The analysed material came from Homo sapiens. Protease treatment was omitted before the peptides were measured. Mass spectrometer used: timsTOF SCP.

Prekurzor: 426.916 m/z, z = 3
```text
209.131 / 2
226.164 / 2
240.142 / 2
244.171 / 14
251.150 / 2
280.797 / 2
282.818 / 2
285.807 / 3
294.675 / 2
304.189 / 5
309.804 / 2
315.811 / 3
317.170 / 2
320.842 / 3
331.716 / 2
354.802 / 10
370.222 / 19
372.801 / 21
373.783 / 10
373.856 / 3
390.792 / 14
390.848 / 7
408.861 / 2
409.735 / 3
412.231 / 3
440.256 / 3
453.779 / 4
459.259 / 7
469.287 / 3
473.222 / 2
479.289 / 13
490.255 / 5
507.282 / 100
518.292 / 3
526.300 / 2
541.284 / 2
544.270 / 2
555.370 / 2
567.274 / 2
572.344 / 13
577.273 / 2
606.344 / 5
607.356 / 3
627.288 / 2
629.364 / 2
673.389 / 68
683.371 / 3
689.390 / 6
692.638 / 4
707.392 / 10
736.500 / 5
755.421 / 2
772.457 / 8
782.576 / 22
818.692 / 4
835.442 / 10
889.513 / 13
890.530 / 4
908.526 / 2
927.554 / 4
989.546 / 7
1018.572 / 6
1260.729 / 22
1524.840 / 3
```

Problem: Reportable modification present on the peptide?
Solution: No modification to report.

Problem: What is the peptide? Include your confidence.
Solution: RVNHVTLSQPK (very strong, 99%)

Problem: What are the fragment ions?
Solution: y2 244.17; b5-H2O(2+) 294.68; b3 370.22; y4 459.26; a4 479.29; b4-NH3 490.26; b4 507.28; b9(2+) 518.29; y5 572.34; b5 606.34; b5+i 607.36; y6 673.39; b6-H2O 689.39; b6 707.39; y7-NH3 755.42; y7 772.46; b8-H2O 889.51; b8-H2O+i 890.53

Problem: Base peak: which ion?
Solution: The signal at m/z 507.282 is annotated b4: the first 4 residues (RVNH), charge 1+.

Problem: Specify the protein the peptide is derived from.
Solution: Beta-2-microglobulin (B2M, P61769), residues 101 to 111.

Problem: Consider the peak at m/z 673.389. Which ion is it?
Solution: The peak at m/z 673.389 comes from y6, that is, the last 6 residues (TLSQPK), charge 1+.

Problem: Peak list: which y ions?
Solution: y2, y4, y5, y6 and y7.